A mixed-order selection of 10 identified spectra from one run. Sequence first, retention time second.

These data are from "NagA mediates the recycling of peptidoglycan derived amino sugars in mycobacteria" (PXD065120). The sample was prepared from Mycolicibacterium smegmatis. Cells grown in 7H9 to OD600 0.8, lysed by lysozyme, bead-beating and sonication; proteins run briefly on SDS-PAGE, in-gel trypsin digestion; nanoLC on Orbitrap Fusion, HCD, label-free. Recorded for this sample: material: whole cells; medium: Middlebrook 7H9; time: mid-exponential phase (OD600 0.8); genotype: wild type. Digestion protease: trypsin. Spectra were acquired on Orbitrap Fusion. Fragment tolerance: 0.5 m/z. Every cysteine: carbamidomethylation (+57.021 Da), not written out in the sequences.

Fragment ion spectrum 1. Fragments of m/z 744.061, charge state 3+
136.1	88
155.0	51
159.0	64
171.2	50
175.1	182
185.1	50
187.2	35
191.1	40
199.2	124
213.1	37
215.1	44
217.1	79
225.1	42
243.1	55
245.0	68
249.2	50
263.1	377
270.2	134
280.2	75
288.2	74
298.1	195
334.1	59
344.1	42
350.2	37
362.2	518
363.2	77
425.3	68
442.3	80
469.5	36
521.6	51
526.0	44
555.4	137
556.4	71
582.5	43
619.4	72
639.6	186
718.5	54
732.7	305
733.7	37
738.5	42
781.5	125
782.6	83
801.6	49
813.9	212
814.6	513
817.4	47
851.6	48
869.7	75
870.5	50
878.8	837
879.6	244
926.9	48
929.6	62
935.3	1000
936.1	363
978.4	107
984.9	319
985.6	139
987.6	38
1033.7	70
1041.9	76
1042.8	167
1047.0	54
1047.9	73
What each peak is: y1 = 175.1 | y2 = 288.2 | y4 = 442.3 | y5 = 555.4 | y7 = 781.5 | y9^2+ = 526.0 | y11^2+ = 639.6 | y12^2+ = 732.7 | y13^2+ = 813.9 | y14^2+ = 878.8 | y15^2+ = 935.3 | y16^2+ = 984.9 | b2 = 263.1 | b3 = 362.2 | y2-18 = 270.2 | b3-18 = 344.1 | a3 = 334.1 | immonium Y = 136.1 | immonium W = 159.0 | b3 13C = 363.2
Likeliest peptide: M[Oxidation]DVLEYWNIIRPELPGLR 0.99
Elution time: 105.0 minutes

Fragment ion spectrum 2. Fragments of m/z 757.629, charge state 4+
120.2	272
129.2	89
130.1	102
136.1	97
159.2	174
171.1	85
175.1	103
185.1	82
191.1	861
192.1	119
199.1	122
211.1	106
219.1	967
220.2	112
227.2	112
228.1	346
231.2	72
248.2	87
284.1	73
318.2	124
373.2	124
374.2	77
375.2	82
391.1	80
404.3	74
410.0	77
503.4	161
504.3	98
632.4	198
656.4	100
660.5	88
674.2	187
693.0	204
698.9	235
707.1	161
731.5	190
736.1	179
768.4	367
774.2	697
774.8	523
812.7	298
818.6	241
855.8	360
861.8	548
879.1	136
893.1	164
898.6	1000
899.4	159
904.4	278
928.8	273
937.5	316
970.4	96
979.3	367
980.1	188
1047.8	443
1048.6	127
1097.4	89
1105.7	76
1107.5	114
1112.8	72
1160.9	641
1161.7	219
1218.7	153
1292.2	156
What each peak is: y3 = 404.3 | y4 = 503.4 | y5 = 632.4 | y6 = 818.6 | y6^2+ = 410.0 | y9 = 1107.5 | y11^2+ = 660.5 | y15^2+ = 879.1 | y16^2+ = 928.8 | y17^2+ = 979.3 | y18^2+ = 1047.8 | y18^3+ = 698.9 | y20^2+ = 1160.9 | y20^3+ = 774.2 | y21^3+ = 812.7 | y22^3+ = 861.8 | y23^3+ = 904.4 | y24^3+ = 937.5 | b2 = 219.1 | b3 = 318.2 | b20^2+ = 1105.7 | y1-18 = 129.2 | y1-17 = 130.1 | a2 = 191.1 | immonium F = 120.2 | immonium W = 159.2
Likeliest peptide: AFVQFDPEHTVARPLPDSSDWEVTRK 0.99
Elution time: 67.7 minutes

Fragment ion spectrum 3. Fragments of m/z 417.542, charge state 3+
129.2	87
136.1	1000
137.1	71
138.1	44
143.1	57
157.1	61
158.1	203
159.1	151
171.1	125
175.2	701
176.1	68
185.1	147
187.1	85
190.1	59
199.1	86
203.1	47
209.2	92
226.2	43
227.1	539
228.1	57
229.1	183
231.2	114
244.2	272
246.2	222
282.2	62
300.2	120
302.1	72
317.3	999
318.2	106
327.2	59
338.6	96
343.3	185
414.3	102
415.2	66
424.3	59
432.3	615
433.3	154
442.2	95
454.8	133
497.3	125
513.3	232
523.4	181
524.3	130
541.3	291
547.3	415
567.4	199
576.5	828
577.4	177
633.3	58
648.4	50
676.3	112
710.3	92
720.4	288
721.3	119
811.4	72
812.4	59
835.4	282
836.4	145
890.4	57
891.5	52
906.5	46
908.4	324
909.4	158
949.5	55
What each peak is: y1 = 175.2 | y2 = 246.2 | y3 = 317.3 | y4 = 432.3 | y5 = 547.3 | y6 = 710.3 | y7 = 811.4 | y8 = 908.4 | y8^2+ = 454.8 | y10^2+ = 576.5 | b2 = 187.1 | b3 = 343.3 | b5 = 541.3 | y1-18 = 157.1 | y1-17 = 158.1 | y3-17 = 300.2 | y4-18 = 414.3 | y10-18^2+ = 567.4 | b5-18 = 523.4 | immonium Y = 136.1 | y4 13C = 433.3 | y8 13C = 909.4
Likeliest peptide: VSRPTYDDAAR 0.99
Elution time: 21.5 minutes

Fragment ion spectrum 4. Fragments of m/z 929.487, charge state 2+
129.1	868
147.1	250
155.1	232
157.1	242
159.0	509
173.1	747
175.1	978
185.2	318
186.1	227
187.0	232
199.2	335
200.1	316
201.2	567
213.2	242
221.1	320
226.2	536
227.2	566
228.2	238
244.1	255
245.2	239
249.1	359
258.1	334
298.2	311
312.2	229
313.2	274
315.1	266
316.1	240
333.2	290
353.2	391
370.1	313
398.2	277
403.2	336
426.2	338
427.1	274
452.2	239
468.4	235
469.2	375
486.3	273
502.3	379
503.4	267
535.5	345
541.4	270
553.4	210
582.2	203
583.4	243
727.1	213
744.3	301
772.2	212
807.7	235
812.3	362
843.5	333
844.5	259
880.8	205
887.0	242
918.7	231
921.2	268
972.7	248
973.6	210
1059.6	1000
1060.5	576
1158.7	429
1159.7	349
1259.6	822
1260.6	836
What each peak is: y1 = 175.1 | y4 = 502.3 | y6 = 744.3 | y7 = 843.5 | y8 = 972.7 | y9 = 1059.6 | y10 = 1158.7 | y11 = 1259.6 | b2 = 185.2 | b5-17 = 426.2 | b7-17 = 582.2 | a2 or y1-18 = 157.1 | y9 13C = 1060.5 | y10 13C = 1159.7
Likeliest peptide: IANGSGVTVSEVNQLVDR 0.99
Elution time: 68.0 minutes

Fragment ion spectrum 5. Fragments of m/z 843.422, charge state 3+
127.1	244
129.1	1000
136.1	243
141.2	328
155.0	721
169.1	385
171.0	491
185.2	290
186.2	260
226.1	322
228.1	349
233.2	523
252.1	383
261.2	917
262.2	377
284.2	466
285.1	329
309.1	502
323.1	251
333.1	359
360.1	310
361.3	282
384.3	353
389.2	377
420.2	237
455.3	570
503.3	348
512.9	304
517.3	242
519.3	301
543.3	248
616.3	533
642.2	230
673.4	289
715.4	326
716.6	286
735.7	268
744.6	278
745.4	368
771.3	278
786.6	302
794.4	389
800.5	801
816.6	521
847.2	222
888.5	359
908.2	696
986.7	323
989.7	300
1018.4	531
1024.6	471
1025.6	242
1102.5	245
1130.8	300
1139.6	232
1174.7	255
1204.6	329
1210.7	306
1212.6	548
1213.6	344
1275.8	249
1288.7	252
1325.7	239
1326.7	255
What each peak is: y4 = 503.3 | y5 = 616.3 | y6 = 715.4 | y7 = 816.6 | y9 = 1024.6 | y10 = 1139.6 | y11 = 1210.7 | y12 = 1325.7 | y13^2+ = 745.4 | y14^2+ = 794.4 | y17^2+ = 908.2 | y18^2+ = 989.7 | y19^2+ = 1018.4 | y21^2+ = 1102.5 | y22^2+ = 1130.8 | y23^3+ = 786.6 | b9 = 771.3 | y1-18 = 129.1 | y4^2+ or b3-17 = 252.1 | y19-18^3+ or y19-17^3+ = 673.4 | immonium Y = 136.1 | y9 13C = 1025.6
Likeliest peptide: GNPGPAGYGAVVYDADHATVLAERK 0.99
Elution time: 58.5 minutes

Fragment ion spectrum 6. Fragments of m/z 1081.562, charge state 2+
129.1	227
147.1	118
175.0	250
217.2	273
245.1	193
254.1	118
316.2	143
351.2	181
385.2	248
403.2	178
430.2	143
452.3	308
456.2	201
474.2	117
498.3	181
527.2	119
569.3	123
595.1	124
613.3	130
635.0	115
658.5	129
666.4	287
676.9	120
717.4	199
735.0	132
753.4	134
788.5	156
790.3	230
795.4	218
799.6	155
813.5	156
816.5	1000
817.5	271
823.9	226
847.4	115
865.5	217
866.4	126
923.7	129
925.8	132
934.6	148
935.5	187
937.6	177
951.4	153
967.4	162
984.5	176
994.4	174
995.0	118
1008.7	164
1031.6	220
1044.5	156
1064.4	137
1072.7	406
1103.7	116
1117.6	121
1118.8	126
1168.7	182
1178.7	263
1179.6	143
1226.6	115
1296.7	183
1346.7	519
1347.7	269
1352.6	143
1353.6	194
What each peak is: y1 = 147.1 | y3 = 351.2 | y4 = 452.3 | y6 = 666.4 | y7 = 795.4 | y9 = 1031.6 | y10 = 1168.7 | y12 = 1296.7 | y13^2+ = 717.4 | y15^2+ = 788.5 | y16^2+ = 823.9 | b2 = 245.1 | b3 = 316.2 | b4 = 403.2 | b7 = 658.5 | b11 = 994.4 | b13^2+ = 635.0 | b16^2+ = 799.6 | b20^2+ = 1008.7 | y1-18 = 129.1 | b4-18 = 385.2 | b5-18 = 498.3 | b6-18 = 569.3 | a2 = 217.2 | p-18^2+ = 1072.7
Likeliest peptide: MLASIAAAHGAHHVETLTGFK 0.99
Elution time: 43.5 minutes

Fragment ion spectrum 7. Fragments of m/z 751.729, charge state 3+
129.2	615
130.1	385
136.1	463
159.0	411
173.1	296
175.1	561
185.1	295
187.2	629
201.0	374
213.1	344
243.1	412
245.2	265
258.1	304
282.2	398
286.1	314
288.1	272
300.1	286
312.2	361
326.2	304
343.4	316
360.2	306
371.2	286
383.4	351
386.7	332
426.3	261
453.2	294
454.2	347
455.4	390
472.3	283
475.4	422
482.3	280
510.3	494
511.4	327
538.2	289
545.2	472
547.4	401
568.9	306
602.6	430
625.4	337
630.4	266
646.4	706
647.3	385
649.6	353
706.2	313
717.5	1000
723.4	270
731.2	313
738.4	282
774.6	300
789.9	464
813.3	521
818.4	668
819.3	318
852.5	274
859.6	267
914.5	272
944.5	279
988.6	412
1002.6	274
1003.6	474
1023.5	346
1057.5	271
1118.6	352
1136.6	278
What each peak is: y1 = 175.1 | y3 = 360.2 | y6 = 545.2 | y7 = 646.4 | y8 = 717.5 | y9 = 818.4 | y11 = 988.6 | b3 = 286.1 | b10 = 1023.5 | b11 = 1136.6 | b11^2+ = 568.9 | y10-17 = 914.5 | a2 = 129.2 | a3 = 258.1 | a4 = 371.2 | y17^2+ or b8 = 813.3 | y7 13C = 647.3 | y9 13C = 819.3
Likeliest peptide: VGELDDLAPLLEGLTATGAGGQR 0.99
Elution time: 108.4 minutes

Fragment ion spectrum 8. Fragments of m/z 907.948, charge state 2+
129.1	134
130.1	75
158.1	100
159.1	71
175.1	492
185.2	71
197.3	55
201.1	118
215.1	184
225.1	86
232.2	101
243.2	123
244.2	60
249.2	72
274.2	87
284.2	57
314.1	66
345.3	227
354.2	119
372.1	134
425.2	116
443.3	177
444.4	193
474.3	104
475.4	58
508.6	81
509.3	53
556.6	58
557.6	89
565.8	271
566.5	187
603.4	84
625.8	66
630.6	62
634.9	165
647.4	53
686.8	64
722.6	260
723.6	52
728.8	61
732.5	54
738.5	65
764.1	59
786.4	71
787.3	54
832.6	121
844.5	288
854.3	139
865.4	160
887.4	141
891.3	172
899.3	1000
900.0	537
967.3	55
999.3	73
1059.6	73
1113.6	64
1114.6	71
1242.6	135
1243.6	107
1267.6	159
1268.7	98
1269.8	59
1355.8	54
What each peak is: y1 = 175.1 | y2 = 274.2 | y3 = 345.3 | y4 = 474.3 | y5 = 603.4 | y8 = 887.4 | y8^2+ = 444.4 | y10^2+ = 565.8 | y12^2+ = 686.8 | y13^2+ = 722.6 | b2 = 243.2 | b3 = 372.1 | b4 = 443.3 | y1-17 = 158.1 | y10-17 = 1113.6 | y11-17 = 1242.6 | y12-17 = 1355.8 | b2-18 = 225.1 | b3-18 = 354.2 | b4-18 = 425.2 | b9-18 = 967.3 | a2 = 215.1 | p-18^2+ = 899.3 | y11-17 13C = 1243.6
Likeliest peptide: ELEAIENEGAREEAVR 0.99
Elution time: 36.3 minutes

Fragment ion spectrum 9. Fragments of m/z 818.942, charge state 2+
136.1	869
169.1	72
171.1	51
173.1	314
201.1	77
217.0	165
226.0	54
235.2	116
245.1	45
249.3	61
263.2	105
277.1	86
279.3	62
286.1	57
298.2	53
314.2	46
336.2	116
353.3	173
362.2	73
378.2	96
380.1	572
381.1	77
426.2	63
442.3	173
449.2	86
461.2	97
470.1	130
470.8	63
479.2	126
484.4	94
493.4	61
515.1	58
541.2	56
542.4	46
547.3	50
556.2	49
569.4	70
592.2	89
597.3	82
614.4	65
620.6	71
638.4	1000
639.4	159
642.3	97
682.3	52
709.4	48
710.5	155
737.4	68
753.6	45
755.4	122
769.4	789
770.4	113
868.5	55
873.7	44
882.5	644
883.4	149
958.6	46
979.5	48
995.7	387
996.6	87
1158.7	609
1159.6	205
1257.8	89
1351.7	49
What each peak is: y2 = 173.1 | y3 = 286.1 | y4 = 442.3 | y6 = 638.4 | y7 = 769.4 | y8 = 882.5 | y9 = 995.7 | y10 = 1158.7 | y11 = 1257.8 | b2 = 217.0 | b3 = 380.1 | b4 = 479.2 | b5 = 642.3 | b6 = 755.4 | b7 = 868.5 | b11 = 1351.7 | b3-18 = 362.2 | b4-18 = 461.2 | b6-18 = 737.4 | a5 = 614.4 | immonium Y = 136.1 | b3 13C = 381.1 | y6 13C = 639.4 | y7 13C = 770.4 | y8 13C = 883.4 | y9 13C = 996.6 | y10 13C = 1159.6
Likeliest peptide: TDYVYLLMPVRLPG 0.99
Elution time: 106.3 minutes

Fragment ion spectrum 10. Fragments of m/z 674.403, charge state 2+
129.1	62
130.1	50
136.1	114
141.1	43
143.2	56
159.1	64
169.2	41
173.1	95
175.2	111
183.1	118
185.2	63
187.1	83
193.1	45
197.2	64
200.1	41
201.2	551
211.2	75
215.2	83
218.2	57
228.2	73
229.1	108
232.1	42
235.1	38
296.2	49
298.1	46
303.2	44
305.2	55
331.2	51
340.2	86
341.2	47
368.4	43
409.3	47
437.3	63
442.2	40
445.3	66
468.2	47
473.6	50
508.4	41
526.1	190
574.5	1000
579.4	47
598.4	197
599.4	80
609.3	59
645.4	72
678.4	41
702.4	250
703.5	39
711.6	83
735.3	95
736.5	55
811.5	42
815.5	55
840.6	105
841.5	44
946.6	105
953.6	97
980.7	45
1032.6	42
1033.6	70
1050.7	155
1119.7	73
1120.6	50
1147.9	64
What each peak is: y1 = 175.2 | y3 = 331.2 | y6 = 598.4 | y7 = 711.6 | y8 = 840.6 | y9 = 953.6 | y10 = 1050.7 | y10^2+ = 526.1 | y11 = 1147.9 | y11^2+ = 574.5 | b2 = 201.2 | b3 = 298.1 | b5 = 508.4 | y10-18 = 1032.6 | y10-17 = 1033.6 | b2-18 = 183.1 | a2 = 173.1 | y6 13C = 599.4 | y8 13C = 841.5
Likeliest peptide: TVPPLELPAVGVR 0.99
Elution time: 79.4 minutes